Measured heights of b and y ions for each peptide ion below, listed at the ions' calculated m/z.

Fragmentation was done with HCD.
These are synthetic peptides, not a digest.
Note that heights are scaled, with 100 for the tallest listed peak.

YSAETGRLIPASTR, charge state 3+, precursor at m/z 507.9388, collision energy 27
175.119 ... 1 (y1)
251.103 ... 12 (b2)
266.148 ... 13 (y5 2+)
363.199 ... 2 (y3)
383.180 ... 2 (b7 2+)
434.236 ... 3 (y4)
439.722 ... 7 (b8 2+)
485.793 ... 4 (y9 2+)
496.264 ... 3 (b9 2+)
531.289 ... 42 (y5)
536.317 ... 15 (y10 2+)
600.838 ... 21 (y11 2+)
636.357 ... 100 (y12 2+)
679.873 ... 98 (y13 2+)
765.353 ... 2 (b7)
878.437 ... 10 (b8)
991.521 ... 6 (b9)

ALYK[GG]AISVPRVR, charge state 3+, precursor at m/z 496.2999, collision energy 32
175.119 ... 6 (y1)
185.128 ... 10 (b2)
264.174 ... 1 (y4 2+)
313.708 ... 1 (y5 2+)
348.192 ... 1 (b3)
357.224 ... 5 (y6 2+)
413.767 ... 8 (y7 2+)
449.285 ... 45 (y8 2+)
527.341 ... 4 (y4)
570.354 ... 43 (y9 2+)
590.330 ... 2 (b4)
651.886 ... 100 (y10 2+)
708.428 ... 7 (y11 2+)
713.442 ... 4 (y6)
826.526 ... 2 (y7)
897.563 ... 3 (y8)

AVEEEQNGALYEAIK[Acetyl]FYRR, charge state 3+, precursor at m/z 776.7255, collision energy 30
171.113 ... 51 (b2)
175.119 ... 8 (y1)
300.155 ... 16 (b3)
429.198 ... 7 (b4)
498.293 ... 5 (y7 2+)
558.241 ... 2 (b5)
562.814 ... 6 (y8 2+)
644.346 ... 19 (y9 2+)
700.888 ... 26 (y10 2+)
736.406 ... 14 (y11 2+)
764.917 ... 64 (y12 2+)
821.939 ... 76 (y13 2+)
885.968 ... 69 (y14 2+)
950.489 ... 77 (y15 2+)
995.578 ... 2 (y7)
1015.010 ... 79 (y16 2+)
1079.532 ... 100 (y17 2+)

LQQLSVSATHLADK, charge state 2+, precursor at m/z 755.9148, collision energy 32
147.113 ... 8 (y1)
242.150 ... 100 (b2)
262.140 ... 12 (y2)
333.177 ... 19 (y3)
370.208 ... 62 (b3)
421.722 ... 1 (y8 2+)
446.261 ... 14 (y4)
471.256 ... 1 (y9 2+)
483.293 ... 9 (b4)
514.772 ... 3 (y10 2+)
570.325 ... 2 (b5)
571.314 ... 3 (y11 2+)
583.320 ... 21 (y5)
635.344 ... 6 (y12 2+)
682.862 ... 1 (b13 2+)
684.367 ... 18 (y6)
699.373 ... 2 (y13 2+)
755.405 ... 16 (y7)
756.425 ... 16 (b7)
842.437 ... 58 (y8)
941.505 ... 27 (y9)
1028.537 ... 74 (y10)
1065.569 ... 2 (b10)
1141.621 ... 36 (y11)
1178.653 ... 2 (b11)
1249.690 ... 2 (b12)
1269.680 ... 25 (y12)

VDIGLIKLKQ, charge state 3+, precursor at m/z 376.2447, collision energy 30
147.076 ... 59 (y1)
215.103 ... 18 (b2)
275.171 ... 32 (y2)
315.221 ... 6 (y5 2+)
371.763 ... 6 (y6 2+)
388.255 ... 26 (y3)
400.274 ... 61 (y7 2+)
456.816 ... 19 (y8 2+)
514.329 ... 16 (y9 2+)
516.350 ... 54 (y4)
629.434 ... 55 (y5)
742.519 ... 15 (y6)
799.540 ... 100 (y7)

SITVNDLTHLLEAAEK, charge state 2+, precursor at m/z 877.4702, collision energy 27
147.113 ... 14 (y1)
201.123 ... 21 (b2)
276.155 ... 14 (y2)
302.171 ... 29 (b3)
347.193 ... 14 (y3)
418.230 ... 29 (y4)
547.272 ... 14 (y5)
660.356 ... 14 (y6)
677.354 ... 21 (y12 2+)
726.888 ... 29 (y13 2+)
773.440 ... 14 (y7)
777.412 ... 100 (y14 2+)
910.499 ... 21 (y8)
1011.547 ... 29 (y9)
1094.584 ... 14 (b10)
1124.631 ... 14 (y10)
1207.668 ... 14 (b11)
1239.658 ... 14 (y11)
1336.711 ... 14 (b12)
1353.701 ... 36 (y12)
1407.748 ... 7 (b13)
1452.769 ... 7 (y13)
1553.817 ... 7 (y14)
1607.828 ... 7 (b15)

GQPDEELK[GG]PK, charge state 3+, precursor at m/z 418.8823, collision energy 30
147.113 ... 18 (y1)
186.087 ... 70 (b2)
244.166 ... 100 (y2)
486.303 ... 44 (y3)
527.210 ... 2 (b5)
535.280 ... 72 (y8 2+)
599.388 ... 22 (y4)
656.252 ... 1 (b6)
728.430 ... 18 (y5)
857.473 ... 32 (y6)
972.500 ... 55 (y7)

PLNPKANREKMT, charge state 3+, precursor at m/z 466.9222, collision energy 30
120.066 ... 61 (y1)
211.144 ... 46 (b2)
251.106 ... 6 (y2)
325.187 ... 34 (b3)
446.262 ... 7 (b8 2+)
489.263 ... 17 (y8 2+)
537.790 ... 100 (y9 2+)
574.830 ... 22 (b10 2+)
594.811 ... 85 (y10 2+)
640.351 ... 35 (b11 2+)
651.353 ... 54 (y11 2+)
778.388 ... 7 (y6)
849.425 ... 24 (y7)
977.520 ... 6 (y8)
1074.572 ... 8 (y9)

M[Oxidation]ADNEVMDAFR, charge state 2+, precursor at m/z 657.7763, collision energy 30
175.119 ... 18 (y1)
219.080 ... 46 (b2)
322.187 ... 11 (y2)
334.107 ... 21 (b3)
393.224 ... 40 (y3)
448.150 ... 13 (b4)
491.227 ... 1 (y8 2+)
508.251 ... 34 (y4)
577.192 ... 19 (b5)
639.292 ... 100 (y5)
676.261 ... 5 (b6)
738.360 ... 81 (y6)
867.403 ... 32 (y7)
981.446 ... 56 (y8)
1096.473 ... 71 (y9)
1167.510 ... 19 (y10)

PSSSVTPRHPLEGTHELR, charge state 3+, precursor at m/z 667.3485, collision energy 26
185.092 ... 29 (b2)
288.203 ... 19 (y2)
359.156 ... 5 (b4)
458.225 ... 10 (b5)
526.280 ... 33 (y9 2+)
580.315 ... 5 (b11 2+)
655.352 ... 14 (y5)
712.374 ... 10 (y6)
721.387 ... 33 (y12 2+)
771.910 ... 67 (y13 2+)
821.445 ... 24 (y14 2+)
841.416 ... 14 (y7)
856.921 ... 19 (b16 2+)
864.961 ... 24 (y15 2+)
908.477 ... 100 (y16 2+)
949.485 ... 24 (b9)
951.993 ... 81 (y17 2+)

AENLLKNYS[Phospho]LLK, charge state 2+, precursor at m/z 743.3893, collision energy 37
147.113 ... 54 (y1)
201.087 ... 54 (b2)
260.197 ... 29 (y2)
315.130 ... 100 (b3)
373.281 ... 8 (y3)
428.214 ... 37 (b4)
541.298 ... 8 (b5)
783.436 ... 9 (b7)
945.481 ... 5 (y7)
946.499 ... 5 (b8)
1058.565 ... 2 (y8)